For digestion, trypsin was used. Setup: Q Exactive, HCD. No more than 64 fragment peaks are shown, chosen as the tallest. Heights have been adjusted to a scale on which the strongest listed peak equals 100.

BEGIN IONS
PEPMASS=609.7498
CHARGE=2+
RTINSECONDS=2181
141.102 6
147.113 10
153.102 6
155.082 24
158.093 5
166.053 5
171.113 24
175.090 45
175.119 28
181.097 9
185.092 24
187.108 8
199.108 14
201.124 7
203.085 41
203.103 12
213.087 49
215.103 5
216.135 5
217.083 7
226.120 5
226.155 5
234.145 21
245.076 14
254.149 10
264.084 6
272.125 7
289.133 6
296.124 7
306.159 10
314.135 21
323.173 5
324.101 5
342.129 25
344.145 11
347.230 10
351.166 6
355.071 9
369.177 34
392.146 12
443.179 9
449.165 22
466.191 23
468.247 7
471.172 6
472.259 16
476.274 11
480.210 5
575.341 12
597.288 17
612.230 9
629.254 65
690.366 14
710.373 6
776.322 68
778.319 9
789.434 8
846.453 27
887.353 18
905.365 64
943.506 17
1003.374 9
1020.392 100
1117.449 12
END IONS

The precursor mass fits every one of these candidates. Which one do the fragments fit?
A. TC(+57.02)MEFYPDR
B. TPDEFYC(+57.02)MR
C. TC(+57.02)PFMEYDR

The peptide is TPDEFYC(+57.02)MR (B). A count of matched b and y ions gives 2 for A, 11 for B and 2 for C.

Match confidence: confident, 99%
Annotation: y1-NH3 158.093, a2 171.113, y1 175.119, b2-H2O 181.097, int. PD-CO 185.092, b2 199.108, int. PD 213.087, int. DE-CO 217.083, int. DE 245.076, y2-NH3 289.133, b3-H2O 296.124, y2 306.159, b3 314.135, int. YC(+57.02) 324.101, int. PDE 342.129, int. DEF 392.146, b4 443.179, y3-NH3 449.165, y3 466.191, int. FYC(+57.02) 471.172, y4-NH3 612.230, y4 629.254, y5 776.322, y6-H2O 887.353, y6 905.365, y7-NH3 1003.374, y7 1020.392, y8 1117.449